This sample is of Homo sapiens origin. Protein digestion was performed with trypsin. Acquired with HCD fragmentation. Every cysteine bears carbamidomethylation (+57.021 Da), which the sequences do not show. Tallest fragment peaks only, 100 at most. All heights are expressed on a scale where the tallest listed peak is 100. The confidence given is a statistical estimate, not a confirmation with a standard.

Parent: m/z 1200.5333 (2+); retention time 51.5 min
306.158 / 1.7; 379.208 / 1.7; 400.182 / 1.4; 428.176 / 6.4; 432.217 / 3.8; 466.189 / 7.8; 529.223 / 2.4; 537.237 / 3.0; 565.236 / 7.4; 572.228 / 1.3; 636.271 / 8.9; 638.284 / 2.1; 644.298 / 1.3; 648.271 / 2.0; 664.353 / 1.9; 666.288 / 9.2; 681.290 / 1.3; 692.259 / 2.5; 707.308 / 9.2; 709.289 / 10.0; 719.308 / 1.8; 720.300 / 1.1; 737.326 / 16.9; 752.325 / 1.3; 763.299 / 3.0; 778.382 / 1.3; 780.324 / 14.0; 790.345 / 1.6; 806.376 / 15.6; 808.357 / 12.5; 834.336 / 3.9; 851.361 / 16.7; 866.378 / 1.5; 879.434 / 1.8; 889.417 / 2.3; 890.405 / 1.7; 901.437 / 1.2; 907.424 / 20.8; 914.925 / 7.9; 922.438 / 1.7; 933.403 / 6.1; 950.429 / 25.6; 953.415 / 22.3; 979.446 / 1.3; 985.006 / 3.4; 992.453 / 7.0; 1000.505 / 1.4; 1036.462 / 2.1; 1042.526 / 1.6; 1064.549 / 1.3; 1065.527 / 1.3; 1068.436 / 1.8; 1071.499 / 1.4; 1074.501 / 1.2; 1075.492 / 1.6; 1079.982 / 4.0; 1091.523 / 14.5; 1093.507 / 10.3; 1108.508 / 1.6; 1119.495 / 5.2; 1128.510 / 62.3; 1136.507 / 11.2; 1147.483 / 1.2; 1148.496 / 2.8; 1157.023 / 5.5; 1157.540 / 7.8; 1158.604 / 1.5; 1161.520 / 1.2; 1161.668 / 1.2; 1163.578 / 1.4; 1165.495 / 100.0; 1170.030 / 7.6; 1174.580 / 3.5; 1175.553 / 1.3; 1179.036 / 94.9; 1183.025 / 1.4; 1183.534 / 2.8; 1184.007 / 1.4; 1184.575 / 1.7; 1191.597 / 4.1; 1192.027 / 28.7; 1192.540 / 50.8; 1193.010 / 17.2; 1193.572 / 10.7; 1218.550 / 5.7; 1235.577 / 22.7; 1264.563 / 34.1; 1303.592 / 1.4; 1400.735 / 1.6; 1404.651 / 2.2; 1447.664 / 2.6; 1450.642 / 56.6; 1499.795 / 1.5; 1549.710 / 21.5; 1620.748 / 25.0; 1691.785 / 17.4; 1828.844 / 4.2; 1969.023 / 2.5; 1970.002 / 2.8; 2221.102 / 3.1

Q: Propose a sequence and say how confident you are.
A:
#1 [Carbamyl]-TPSNEHAAVWVPDSEATVCMR (99%)

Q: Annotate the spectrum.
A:
306.158	y2
379.208	HAAV internal
428.176	PSNE internal
466.189	y3
565.236	PSNEH internal
572.228	b5
636.271	PSNEHA internal
681.290	a6
692.259	b6-NH3
709.289	b6
752.325	a7
763.299	b7-NH3
780.324	b7
834.336	b8-NH3
851.361	b8
866.378	y7
914.925	y16^2+
922.438	a9
933.403	b9-NH3
950.429	b9
953.415	y8
979.446	y17^2+
1036.462	y18^2+
1068.436	y9
1079.982	y19^2+
1108.508	a10
1128.510	y20^2+
1136.507	b10
1147.483	y10-H2O
1165.495	y10
1192.027	parent-NH3^2+
1218.550	b11-NH3
1235.577	b11
1264.563	y11
1447.664	b13
1450.642	y12
1549.710	y13
1620.748	y14
1691.785	y15
1828.844	y16

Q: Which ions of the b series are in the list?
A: b5, b6, b7, b8, b9, b10, b11 and b13.